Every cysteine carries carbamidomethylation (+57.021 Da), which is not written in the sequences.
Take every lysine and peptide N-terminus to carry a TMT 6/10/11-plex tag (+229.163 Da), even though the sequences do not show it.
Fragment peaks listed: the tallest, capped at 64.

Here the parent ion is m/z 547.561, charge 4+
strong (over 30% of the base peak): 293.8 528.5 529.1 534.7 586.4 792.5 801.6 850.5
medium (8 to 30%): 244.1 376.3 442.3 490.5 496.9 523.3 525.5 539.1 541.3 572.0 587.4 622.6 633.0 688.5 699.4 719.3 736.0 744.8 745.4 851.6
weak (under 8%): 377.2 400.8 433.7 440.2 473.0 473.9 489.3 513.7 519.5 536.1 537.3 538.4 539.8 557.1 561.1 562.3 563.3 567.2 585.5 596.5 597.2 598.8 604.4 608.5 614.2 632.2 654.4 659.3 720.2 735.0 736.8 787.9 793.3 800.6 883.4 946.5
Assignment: CITDPQTGLCLLPLK
Reliability: 0.99
Theoretical neutral mass: 2186.2209 Da
Intensity explained: 48%
Bonds covered: 10 of 14
Species: Homo sapiens
Order not shown by the fragments: C1-T3, P5-Q6, G8-L9
Peak annotations: y(3) 2+ at 293.8, y(1) at 376.3, y(1) M+1 at 377.2, y(2) at 489.3, b(7) 2+ at 523.3, y(8) 2+ at 572.0, y(3) at 586.4, y(3) M+1 at 587.4, b(3) at 604.4, b(9) 2+ at 608.5, y(9) 2+ at 622.6, b(10) 2+ at 688.5, y(4) at 699.4, b(4) at 719.3, b(4) M+1 at 720.2, y(11) 2+ at 735.0, b(11)-H2O 2+ at 736.0, b(11) 2+ at 744.8, y(12) 2+ at 792.5, b(12) 2+ at 801.6

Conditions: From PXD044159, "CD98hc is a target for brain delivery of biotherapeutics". Sample species: Homo sapiens. Digested with trypsin. How were the spectra acquired? On Orbitrap Fusion, using CID. The fragment scans are low resolution (about ±0.5 m/z).